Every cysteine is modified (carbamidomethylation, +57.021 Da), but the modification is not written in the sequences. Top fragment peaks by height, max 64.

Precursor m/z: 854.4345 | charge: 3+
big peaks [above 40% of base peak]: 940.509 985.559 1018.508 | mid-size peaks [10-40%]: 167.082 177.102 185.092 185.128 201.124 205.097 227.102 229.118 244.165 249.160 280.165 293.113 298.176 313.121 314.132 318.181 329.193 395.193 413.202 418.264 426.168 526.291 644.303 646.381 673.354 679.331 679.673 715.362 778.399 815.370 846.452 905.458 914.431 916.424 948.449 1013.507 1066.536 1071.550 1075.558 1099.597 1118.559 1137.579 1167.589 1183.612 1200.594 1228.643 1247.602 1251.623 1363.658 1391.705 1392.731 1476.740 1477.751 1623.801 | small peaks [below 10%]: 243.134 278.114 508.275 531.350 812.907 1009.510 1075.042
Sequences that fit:
  LDPSLPESVFLYEMPKPDENLK 0.99
Elemental formula: C117H181N25O37S
Calculated mass: 2560.2771 Da
Precursor mass error: +1.8 ppm
Share of listed intensity explained: 40%
Protein: Isoleucine--tRNA ligase (ileS, O66651)
Residues: 803-824
Species: Aquifex aeolicus
Precursor neutral mass: 2560.282 Da
Order taken from the database: L1-D2, P6-E7, S8-V9, P15-K16, P17-K22
Peak assignments:
201.124	a2
229.118	b2
298.176	a3
314.132	int. PES
395.193	b4-H2O
413.202	b4
508.275	b5-H2O
526.291	b5
673.354	int. PESVFL
715.362	y6
778.399	y20^3
905.458	y15^2
940.509	y8
1018.508	y17^2
1066.536	y18-NH3^2
1071.550	y9
1075.042	y18^2
1118.559	y19^2
1200.594	y10
1363.658	y11
1476.740	y12
1477.751	y12+i
1623.801	y13

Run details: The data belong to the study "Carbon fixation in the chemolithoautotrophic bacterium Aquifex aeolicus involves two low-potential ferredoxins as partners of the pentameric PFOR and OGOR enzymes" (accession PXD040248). Origin (species): Aquifex aeolicus. Experimental condition: strain: VF5; material: cells; medium: SME mineral medium with thiosulfate under H2/CO2; time: late exponential phase; extract: total protein extract (5% SDS), S-Trap digestion. Protein cleavage by trypsin. Data were collected with HCD fragmentation on Q Exactive.